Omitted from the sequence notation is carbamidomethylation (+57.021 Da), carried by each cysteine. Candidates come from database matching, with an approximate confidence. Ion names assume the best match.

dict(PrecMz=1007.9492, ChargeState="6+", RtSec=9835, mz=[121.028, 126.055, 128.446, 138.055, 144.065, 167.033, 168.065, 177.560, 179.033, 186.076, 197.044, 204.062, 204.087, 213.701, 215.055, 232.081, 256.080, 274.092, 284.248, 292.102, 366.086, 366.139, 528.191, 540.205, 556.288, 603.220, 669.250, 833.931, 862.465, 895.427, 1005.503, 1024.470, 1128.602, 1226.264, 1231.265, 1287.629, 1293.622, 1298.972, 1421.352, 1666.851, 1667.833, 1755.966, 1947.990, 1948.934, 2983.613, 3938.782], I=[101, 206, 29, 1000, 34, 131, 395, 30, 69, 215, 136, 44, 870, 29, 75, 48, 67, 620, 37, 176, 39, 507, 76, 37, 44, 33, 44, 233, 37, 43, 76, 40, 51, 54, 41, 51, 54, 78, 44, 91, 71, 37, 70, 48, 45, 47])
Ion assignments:
m/z 862.465: y7
m/z 1128.602: y9
m/z 1666.851: y14
m/z 833.931: y14^2+
m/z 556.288: y14^3+
m/z 1005.503: y17^2+
m/z 540.205: b5
m/z 669.250: b6
m/z 895.427: b8
m/z 1024.470: b9
m/z 138.055: HexNAc fragment oxonium
m/z 144.065: HexNAc fragment oxonium
m/z 168.065: HexNAc-2H2O oxonium
m/z 186.076: HexNAc-H2O oxonium
m/z 204.087: HexNAc oxonium
m/z 366.139: HexHexNAc oxonium
m/z 528.191: Hex2HexNAc oxonium
m/z 1231.265: Y0^3+
m/z 1298.972: Y1^3+
m/z 1947.990: Y1^2+
Ranked matches:
1) ADTHDEILEGLNFNLTEIPEAQIHEGFQELLR plus an N-glycan near 2351 Da; its composition is open (confidence 90%)

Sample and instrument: Organism of origin: Homo sapiens. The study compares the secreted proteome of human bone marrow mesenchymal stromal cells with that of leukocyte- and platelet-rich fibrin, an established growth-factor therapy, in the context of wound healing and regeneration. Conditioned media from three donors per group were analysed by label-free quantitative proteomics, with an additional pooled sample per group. Sample details: material: L-PRF conditioned medium; extract: conditioned medium, 3 kDa ultrafiltration. Proteolytic enzyme: trypsin. Tandem mass spectra were obtained on LTQ Orbitrap Elite by means of HCD fragmentation.